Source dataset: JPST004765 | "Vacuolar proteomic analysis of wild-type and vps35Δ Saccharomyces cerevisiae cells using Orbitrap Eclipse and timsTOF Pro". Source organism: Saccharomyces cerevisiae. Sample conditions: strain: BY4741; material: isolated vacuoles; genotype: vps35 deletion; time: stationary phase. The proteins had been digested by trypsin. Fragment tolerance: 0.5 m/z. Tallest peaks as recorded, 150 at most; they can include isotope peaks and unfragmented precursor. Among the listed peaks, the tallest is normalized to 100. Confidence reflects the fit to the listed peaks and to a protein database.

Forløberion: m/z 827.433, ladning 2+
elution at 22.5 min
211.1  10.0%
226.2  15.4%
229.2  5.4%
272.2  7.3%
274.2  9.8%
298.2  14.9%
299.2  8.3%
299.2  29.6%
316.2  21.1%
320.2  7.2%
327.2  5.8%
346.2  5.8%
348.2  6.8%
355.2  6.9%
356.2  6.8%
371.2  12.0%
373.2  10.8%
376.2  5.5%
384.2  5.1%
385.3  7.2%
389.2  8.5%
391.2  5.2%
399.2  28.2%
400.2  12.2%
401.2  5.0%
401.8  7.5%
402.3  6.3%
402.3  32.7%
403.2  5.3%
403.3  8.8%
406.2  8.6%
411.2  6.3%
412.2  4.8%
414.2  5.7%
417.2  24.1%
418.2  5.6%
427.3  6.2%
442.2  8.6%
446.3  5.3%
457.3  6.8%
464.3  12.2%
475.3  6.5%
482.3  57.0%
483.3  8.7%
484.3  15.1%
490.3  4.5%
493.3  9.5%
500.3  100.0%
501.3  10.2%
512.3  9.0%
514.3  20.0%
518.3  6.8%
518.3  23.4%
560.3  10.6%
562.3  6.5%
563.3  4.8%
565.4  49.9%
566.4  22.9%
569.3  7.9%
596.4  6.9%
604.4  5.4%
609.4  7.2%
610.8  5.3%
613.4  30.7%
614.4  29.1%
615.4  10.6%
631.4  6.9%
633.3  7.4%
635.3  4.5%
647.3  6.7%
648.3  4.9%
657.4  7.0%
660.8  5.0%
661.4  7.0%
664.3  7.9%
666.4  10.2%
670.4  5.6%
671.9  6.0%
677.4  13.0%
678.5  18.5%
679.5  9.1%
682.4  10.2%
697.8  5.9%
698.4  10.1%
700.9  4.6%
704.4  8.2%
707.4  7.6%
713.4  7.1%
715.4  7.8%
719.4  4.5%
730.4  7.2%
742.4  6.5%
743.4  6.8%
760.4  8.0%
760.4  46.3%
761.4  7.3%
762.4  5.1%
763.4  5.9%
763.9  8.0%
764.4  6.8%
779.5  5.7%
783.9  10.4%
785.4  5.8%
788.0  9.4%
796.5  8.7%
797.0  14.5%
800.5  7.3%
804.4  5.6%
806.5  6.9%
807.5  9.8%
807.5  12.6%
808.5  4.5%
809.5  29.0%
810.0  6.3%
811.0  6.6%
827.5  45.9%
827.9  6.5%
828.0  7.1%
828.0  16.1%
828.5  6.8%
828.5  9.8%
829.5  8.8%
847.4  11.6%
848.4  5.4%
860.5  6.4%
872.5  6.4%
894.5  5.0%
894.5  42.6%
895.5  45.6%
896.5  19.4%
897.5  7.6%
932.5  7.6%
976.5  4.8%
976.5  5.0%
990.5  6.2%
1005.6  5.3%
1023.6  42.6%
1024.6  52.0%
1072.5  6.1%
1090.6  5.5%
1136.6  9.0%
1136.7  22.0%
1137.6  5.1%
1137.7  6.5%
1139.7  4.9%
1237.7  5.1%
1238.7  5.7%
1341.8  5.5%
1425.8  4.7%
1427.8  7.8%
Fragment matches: b5-H2O+ at 500.3; y5+ at 565.4; b7+ at 760.4; y8+ at 894.5; y9+ at 1023.6; y4+ at 402.3; b6-H2O+ at 613.4; b4-H2O+ at 399.2; b4+ at 417.2; b5+ at 518.3; y5+ isotope at 566.4; y10+ at 1136.7; b3+ at 316.2; y6+ at 678.5; b3-H2O+ at 298.2; y7+ at 807.5; b8+ at 847.4; b5-H2O+ isotope at 501.3; b2-H2O+ at 211.1; y6+ isotope at 679.5; y9++ at 512.3; a4+ at 389.2; y14++ at 763.9; b7+ isotope at 761.4; y4-NH3+ at 385.3; b6+ at 631.4; b7-H2O+ at 742.4; b4+ isotope at 418.2; b2+ at 229.2; b8+ isotope at 848.4; y4+ isotope at 403.2; y9-H2O+ at 1005.6; y10+ isotope at 1137.6; y11+ at 1237.7; b9+ at 976.5; y13+ at 1425.8; a5+ at 490.3; y7+ isotope at 808.5
Match: [+26.0157]-TTSTTLESELYAIAK
Estimated confidence: high
Matched intensity: 38%; Bond coverage: 11 of 14; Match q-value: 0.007; Protein: V-type proton ATPase subunit a, vacuolar isoform (VPH1, P32563); Location: 290-304; Organism: Saccharomyces cerevisiae; Order taken from the database: A12-K15